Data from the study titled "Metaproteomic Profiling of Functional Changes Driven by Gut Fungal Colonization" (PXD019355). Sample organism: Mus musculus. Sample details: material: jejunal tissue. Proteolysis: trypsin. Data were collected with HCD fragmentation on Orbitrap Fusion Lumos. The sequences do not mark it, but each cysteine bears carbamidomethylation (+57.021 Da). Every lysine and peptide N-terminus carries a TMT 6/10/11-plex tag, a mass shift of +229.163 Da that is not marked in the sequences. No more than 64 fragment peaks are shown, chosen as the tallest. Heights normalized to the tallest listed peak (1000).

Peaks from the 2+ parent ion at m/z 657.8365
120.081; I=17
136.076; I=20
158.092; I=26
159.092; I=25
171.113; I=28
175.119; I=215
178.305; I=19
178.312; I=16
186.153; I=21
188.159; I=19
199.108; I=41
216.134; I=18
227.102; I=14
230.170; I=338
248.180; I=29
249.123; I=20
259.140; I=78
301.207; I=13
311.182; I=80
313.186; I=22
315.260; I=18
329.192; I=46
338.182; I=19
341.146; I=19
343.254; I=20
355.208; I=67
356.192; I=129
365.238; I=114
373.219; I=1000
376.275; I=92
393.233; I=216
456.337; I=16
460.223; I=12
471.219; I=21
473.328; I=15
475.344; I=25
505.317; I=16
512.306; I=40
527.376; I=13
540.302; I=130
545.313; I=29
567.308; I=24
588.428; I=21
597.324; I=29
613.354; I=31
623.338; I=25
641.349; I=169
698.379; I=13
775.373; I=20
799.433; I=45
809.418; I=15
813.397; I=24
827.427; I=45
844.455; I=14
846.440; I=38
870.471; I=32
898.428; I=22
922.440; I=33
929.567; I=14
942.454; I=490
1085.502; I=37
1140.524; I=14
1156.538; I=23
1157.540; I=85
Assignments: 175.12 is y1 | 373.22 is y3 | 775.37 is y6 | 922.44 is y7 | 393.23 is b1 | 540.30 is b2 | 641.35 is b3 | 827.43 is b4 | 942.45 is b5 | 158.09 is y1-NH3 | 259.14 is y2-NH3 | 355.21 is y3-H2O | 356.19 is y3-NH3 | 471.22 is y4-NH3 | 623.34 is b3-H2O | 809.42 is b4-H2O | 365.24 is a1 | 512.31 is a2 | 613.35 is a3 | 799.43 is a4 | 171.11 is internal PT-CO | 199.11 is internal PT | 249.12 is internal FT | 120.08 is imm(F) | 136.08 is imm(Y) | 159.09 is imm(W) | 230.17 is cleaved tag
Peptide candidates:
1. YFTWDPTR, probability 99%
Mods: only the fixed ones
Mass error: -1.7 ppm
Intensity explained: 78%
Cleavages seen: 6 of 7
From protein: Neutral alpha-glucosidase AB (Ganab, Q8BHN3)
Organism: Mus musculus
Precursor neutral mass: 1313.658 Da